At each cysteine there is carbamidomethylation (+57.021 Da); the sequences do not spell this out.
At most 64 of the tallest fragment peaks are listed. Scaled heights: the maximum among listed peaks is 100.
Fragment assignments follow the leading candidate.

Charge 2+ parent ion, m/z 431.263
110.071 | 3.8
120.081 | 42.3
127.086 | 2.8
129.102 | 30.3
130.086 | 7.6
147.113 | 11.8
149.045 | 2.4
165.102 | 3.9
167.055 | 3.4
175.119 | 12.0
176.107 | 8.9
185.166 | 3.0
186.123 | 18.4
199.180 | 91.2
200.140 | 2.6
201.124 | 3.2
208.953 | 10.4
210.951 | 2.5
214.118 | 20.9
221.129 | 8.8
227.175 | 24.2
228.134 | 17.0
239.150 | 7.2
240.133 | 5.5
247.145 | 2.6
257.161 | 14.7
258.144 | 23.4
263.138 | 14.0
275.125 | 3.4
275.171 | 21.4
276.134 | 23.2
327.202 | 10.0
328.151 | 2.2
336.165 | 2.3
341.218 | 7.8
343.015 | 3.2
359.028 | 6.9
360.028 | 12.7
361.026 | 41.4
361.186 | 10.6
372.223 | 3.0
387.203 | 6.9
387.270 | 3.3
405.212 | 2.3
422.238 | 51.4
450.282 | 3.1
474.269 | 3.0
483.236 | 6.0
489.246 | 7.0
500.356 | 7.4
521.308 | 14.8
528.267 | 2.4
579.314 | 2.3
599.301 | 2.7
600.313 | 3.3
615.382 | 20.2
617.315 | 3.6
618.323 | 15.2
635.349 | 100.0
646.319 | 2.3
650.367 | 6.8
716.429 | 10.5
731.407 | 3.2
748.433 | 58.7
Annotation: y(1) 147.11 | y(2) 275.17 | y(3) 422.24 | y(4) 521.31 | y(5) 635.35 | y(6) 748.43 | b(2) 227.18 | b(3) 341.22 | y(1)-H2O 129.10 | y(1)-NH3 130.09 | y(2)-H2O 257.16 | y(2)-NH3 258.14 | y(3)-NH3 405.21 | y(5)-NH3 618.32 | y(6)-NH3 731.41 | a(2) 199.18 | internal-NV-CO 186.12 | internal-LN-CO 200.14 | internal-NV 214.12 | internal-LN 228.13 | internal-VF 247.15 | internal-FQ 276.13 | internal-LNV 327.20 | internal-NVF 361.19 | internal-LNVF 474.27 | internal-NVFQ 489.25 | imm F 120.08
Possible identities:
1. ILNVFQK	confident, 99%
Elemental formula: C41H68N10O10 | Calculated monoisotopic mass: 860.5120 Da | Intensity explained: 72% | Measured neutral mass: 860.511 Da | Order not fixed by the main ion series: none

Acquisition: Derived from Homo sapiens. The proteins had been digested by trypsin. Acquired with HCD fragmentation.